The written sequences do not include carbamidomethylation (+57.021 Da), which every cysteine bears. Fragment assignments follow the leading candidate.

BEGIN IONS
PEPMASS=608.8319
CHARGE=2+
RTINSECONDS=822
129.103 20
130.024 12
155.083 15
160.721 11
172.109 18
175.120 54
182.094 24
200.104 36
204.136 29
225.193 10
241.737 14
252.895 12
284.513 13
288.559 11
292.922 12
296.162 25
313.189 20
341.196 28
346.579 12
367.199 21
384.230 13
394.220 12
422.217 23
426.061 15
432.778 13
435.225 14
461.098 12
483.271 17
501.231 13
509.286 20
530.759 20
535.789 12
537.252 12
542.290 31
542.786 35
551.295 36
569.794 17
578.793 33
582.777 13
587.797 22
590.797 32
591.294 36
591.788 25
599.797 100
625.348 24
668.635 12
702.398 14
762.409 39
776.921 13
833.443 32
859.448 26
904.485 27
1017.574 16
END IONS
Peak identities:
- y1-H2O+, 129.103
- a2+, 172.109
- b2-H2O+, 182.094
- b2+, 200.104
- y2+, 204.136
- b3-NH3+, 296.162
- b3+, 313.189
- y3+, 341.196
- b4-NH3+, 367.199
- b4+, 384.230
- b9-H2O++, 394.220
- y5+, 483.271
- y11++, 509.286
- b12++, 535.789
- y7+, 625.348
- y8+, 762.409
- y9+, 833.443
- b10-NH3+, 859.448
- y10+, 904.485
- y11+, 1017.574
First choice: QALAAHAAAAHGK (almost certain)
Precursor mass error: +1.6 ppm
Matched intensity: 39%
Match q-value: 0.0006
Protein match: GDNF-inducible zinc finger protein 1-like (LOC113495557, A0A7E5VP96)
Protein positions: 241-253
Protein's organism: Trichoplusia ni
Stretches of unproven order: Q1-A2

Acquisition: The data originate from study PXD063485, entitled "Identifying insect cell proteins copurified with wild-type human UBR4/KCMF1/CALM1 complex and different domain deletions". This sample is of Trichoplusia ni origin. Recorded for this sample: strain: High Five cells; material: purified recombinant human UBR4/KCMF1/CALM1 complex with copurified insect proteins; extract: HisTrap affinity and size-exclusion purification. The digestion used trypsin. Which instrument and fragmentation? Orbitrap Exploris 480 and HCD.